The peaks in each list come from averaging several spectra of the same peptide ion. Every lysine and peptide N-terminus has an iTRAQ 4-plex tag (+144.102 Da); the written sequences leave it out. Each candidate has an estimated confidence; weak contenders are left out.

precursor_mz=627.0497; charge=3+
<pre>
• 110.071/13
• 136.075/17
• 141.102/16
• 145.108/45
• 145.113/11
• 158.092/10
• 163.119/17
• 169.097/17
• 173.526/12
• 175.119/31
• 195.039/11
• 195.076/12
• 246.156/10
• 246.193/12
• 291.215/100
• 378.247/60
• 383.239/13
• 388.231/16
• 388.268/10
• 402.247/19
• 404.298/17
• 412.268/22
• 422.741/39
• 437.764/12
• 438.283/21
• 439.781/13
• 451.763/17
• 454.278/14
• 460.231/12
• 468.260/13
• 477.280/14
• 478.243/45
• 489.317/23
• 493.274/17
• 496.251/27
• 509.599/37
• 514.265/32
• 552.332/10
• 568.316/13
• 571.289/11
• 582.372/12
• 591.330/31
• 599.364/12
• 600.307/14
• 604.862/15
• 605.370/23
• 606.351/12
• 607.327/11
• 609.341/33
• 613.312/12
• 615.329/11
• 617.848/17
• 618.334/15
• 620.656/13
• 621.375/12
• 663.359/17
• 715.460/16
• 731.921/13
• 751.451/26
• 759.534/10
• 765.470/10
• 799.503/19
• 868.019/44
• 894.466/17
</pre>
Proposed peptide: KLENEVLKDSK [0.99]
Modified residues: only the fixed ones
Intensity explained: 27%
Backbone bonds with an ion: 7 of 10
Source protein: Aminopeptidase N (M1AAP, O96935)
Residues: 981-991
Order not shown by the fragments: L2-E5
Fragment ions: {"291.215": "y1", "378.247": "y2", "145.108": "intact tag", "751.451": "b9^2", "489.317": "y6^2", "493.274": "y3", "451.763": "b5^2", "439.781": "y5^2", "731.921": "y10^2", "383.239": "y4^2", "621.375": "precursor-NH3^3", "765.470": "y4"}

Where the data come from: Biological source: Plasmodium falciparum. Tandem mass spectra were obtained by HCD.